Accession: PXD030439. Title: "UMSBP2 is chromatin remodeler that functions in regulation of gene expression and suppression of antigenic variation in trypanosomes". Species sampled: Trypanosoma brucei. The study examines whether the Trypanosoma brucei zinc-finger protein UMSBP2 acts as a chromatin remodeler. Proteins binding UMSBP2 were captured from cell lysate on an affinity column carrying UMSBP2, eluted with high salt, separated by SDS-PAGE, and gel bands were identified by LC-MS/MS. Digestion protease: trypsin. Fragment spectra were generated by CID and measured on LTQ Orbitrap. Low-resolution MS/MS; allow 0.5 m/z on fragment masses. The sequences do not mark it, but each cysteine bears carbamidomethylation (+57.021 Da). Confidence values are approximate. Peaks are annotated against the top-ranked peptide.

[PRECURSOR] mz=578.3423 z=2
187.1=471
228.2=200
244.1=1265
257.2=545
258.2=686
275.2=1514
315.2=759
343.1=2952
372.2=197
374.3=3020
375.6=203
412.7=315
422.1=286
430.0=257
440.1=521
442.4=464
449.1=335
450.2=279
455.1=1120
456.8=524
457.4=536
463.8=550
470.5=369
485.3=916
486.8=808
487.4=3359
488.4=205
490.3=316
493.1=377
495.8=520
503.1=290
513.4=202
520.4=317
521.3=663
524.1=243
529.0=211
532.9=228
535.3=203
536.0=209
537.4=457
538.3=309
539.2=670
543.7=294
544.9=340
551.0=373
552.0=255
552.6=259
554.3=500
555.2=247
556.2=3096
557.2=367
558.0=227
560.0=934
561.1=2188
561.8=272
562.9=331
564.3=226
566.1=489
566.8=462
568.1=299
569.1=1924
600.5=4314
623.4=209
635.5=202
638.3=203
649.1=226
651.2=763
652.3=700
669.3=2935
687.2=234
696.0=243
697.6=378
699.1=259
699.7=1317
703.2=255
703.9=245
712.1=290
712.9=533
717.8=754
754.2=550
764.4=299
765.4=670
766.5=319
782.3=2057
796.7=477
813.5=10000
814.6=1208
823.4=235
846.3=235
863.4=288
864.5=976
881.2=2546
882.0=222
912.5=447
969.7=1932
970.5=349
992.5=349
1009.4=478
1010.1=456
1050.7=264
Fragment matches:
y7	813.5
y5	600.5
y4	487.4
b6	556.2
y3	374.3
b4	343.1
b7	669.3
b8	782.3
y9	969.7
precursor-H2O(2+)	569.1
y2	275.2
y6	699.7
b3	244.1
y7+i	814.6
b9-NH3	864.5
y9(2+)	485.3
a4	315.2
b8-NH3	765.4
b2	187.1
y8	912.5
b6+i	557.2
y9+i	970.5
b10-NH3	992.5
b8-NH3+i	766.5
b8-H2O	764.4
b9-H2O	863.4
y4+i	488.4
Best match: DAGVNVLLVQK
Probability correct: 0.99
PTMs: none; Elemental formula: C51H90N14O16; Precursor mass error: +3.6 ppm; Bond coverage: 8 of 10; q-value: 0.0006; Protein: T-complex protein 1 subunit delta (Tb10.70.7050, Q38CD4); Protein positions: 279-289; Species: Trypanosoma brucei; Stretches of unproven order: D1-A2, Q10-K11